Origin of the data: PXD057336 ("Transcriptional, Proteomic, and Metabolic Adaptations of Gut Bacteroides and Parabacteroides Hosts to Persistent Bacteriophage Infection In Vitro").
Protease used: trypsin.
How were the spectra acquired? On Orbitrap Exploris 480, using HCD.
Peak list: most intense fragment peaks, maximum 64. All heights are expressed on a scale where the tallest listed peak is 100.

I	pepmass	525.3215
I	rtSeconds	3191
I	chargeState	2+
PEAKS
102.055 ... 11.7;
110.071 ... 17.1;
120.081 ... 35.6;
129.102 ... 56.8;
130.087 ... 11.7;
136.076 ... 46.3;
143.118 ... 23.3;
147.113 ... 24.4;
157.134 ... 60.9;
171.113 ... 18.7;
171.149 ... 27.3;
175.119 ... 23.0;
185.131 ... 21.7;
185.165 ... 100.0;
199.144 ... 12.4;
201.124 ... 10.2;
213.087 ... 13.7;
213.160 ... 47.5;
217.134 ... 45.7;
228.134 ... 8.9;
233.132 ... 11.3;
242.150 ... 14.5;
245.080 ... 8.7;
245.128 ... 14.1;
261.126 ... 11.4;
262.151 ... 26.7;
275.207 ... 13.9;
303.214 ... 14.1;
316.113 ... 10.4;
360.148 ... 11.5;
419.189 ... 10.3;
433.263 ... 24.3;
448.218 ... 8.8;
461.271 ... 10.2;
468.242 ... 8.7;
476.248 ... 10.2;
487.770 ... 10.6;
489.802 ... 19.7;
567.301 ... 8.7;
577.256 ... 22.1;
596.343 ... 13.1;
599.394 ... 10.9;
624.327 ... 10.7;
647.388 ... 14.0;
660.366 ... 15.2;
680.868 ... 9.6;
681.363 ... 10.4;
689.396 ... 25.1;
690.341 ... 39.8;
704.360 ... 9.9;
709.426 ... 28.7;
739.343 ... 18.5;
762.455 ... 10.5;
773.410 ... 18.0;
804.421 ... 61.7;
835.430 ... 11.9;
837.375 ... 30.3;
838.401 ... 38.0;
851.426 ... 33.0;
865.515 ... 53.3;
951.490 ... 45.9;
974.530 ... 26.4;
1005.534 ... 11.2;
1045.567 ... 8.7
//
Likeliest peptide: ALGVLKFSSK [0.99]
Formula: C49H84N12O13 | Mass error: +0.3 ppm | Explained intensity: 26% | Backbone bonds with an ion: 7 of 9 | Order not shown by the fragments: F7-S9
Ion assignments:
ion	m/z
y1	147.113
y4	468.242
y5	596.343
y6	709.426
y8	865.515
y8 2+	433.263
y9 2+	489.802
b2	185.131
b3	242.150
y1-H2O	129.102
y1-NH3	130.087
a2	157.134
imm(F)	120.081